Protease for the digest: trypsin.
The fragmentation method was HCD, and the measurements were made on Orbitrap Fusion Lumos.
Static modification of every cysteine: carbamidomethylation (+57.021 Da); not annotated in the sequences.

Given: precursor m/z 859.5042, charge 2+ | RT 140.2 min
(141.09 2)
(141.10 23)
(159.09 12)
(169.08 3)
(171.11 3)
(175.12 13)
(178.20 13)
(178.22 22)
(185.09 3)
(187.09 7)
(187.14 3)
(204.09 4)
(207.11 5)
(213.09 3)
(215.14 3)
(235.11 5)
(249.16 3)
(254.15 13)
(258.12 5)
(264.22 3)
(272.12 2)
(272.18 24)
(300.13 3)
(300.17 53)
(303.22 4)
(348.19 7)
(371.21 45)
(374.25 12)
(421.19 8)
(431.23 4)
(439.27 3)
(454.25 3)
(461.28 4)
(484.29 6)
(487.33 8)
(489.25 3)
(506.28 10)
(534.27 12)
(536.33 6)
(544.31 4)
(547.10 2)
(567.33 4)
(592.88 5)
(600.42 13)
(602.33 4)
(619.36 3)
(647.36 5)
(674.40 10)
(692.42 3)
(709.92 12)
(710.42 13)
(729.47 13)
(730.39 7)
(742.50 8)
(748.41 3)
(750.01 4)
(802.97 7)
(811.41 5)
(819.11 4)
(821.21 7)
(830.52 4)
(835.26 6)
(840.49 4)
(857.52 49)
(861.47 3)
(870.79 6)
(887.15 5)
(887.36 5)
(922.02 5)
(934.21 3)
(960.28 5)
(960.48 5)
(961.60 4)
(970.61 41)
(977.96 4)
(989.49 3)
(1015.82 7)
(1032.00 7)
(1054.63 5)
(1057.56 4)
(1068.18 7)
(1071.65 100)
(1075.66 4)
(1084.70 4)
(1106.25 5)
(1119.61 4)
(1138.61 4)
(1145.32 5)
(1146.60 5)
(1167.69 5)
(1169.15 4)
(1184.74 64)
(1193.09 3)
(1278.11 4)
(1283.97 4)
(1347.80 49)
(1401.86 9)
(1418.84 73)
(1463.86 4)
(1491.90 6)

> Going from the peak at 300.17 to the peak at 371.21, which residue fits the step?
The match is alanine (A): gap 71.04, residue mass 71.04.

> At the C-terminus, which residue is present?
That is arginine (R).

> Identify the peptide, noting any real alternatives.
LWAYLTIQELLAKR, probability 0.99

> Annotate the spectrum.
175.12 = y1, 303.22 = y2, 374.25 = y3, 487.33 = y4, 600.42 = y5, 729.47 = y6, 857.52 = y7, 970.61 = y8, 1071.65 = y9, 536.33 = y9^2, 1184.74 = y10, 592.88 = y10^2, 1347.80 = y11, 674.40 = y11^2, 1418.84 = y12, 709.92 = y12^2, 802.97 = y13^2, 300.17 = b2, 371.21 = b3, 534.27 = b4, 647.36 = b5, 748.41 = b6, 840.49 = y7-NH3, 1054.63 = y9-NH3, 730.39 = b6-H2O, 272.18 = a2, 506.28 = a4, 619.36 = a5, 187.14 = int(LT-CO), 207.11 = int(AY-CO), 215.14 = int(LT), 235.11 = int(AY), 258.12 = int(WA), 348.19 = int(AYL), 421.19 = int(WAY), 159.09 = immonium W, 710.42 = y12^2 iso1

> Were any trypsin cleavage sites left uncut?
Uncut after K13; total 1.

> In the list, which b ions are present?
b2, b3, b4, b5 and b6.

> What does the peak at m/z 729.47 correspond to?
The peak at m/z 729.47 is y6: the last 6 residues (ELLAKR), charge 1+.